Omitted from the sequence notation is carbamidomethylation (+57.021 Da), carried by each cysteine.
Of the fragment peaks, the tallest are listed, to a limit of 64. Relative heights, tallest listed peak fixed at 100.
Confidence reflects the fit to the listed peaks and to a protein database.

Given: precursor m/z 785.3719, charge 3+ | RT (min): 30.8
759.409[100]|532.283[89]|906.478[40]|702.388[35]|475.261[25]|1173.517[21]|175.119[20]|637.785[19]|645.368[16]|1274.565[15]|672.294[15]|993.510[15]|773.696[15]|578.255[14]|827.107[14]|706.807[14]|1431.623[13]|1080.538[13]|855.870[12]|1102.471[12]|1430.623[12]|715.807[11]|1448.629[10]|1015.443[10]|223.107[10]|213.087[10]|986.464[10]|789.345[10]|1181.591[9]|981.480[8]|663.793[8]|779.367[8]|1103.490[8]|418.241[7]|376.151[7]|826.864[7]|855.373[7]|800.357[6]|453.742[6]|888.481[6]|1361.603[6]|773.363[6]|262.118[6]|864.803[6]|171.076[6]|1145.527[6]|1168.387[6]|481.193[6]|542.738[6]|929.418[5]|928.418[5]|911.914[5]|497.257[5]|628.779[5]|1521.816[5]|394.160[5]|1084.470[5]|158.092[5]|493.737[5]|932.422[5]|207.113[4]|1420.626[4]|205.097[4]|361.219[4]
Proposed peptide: [+42.0106]-TSYSYRQSSATSSFGGLGGGSVR
Posterior probability: 99%
Elemental formula: C99H152N30O37
Share of listed intensity explained: 83%
Cleavages seen: 18 of 22
Peak labels:
  759.41 y9
  532.28 y6
  906.48 y10
  702.39 y8
  475.26 y5
  1173.52 b10
  175.12 y1
  637.79 b11++
  645.37 y7
  1274.57 b11
  672.29 b12-H2O++
  993.51 y11
  578.26 b10-H2O++
  1431.62 b13-H2O iso1
  1080.54 y12
  855.87 b16++ iso1
  1102.47 b9
  1430.62 b13-H2O
  715.81 b13-H2O++
  1448.63 b13
  1015.44 b8
  213.09 b2-H2O
  789.35 b14-H2O++
  1181.59 y13
  779.37 p-H2O+++
  418.24 y4
  376.15 b3-H2O
  826.86 b15++
  855.37 b16++
  800.36 b6
  453.74 y10++
  1361.60 b12
  262.12 FGG internal
  1145.53 a10
  481.19 b4
  542.74 b9-H2O++
  929.42 b7 iso1
  928.42 b7
  911.91 b17++
  497.26 y11++
  628.78 b11-H2O++
  394.16 b3
  1084.47 b9-H2O
  158.09 y1-NH3
  1420.63 a13
  205.10 FG internal
  361.22 y3

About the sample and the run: enzyme=trypsin. MS2 fragmentation method: HCD.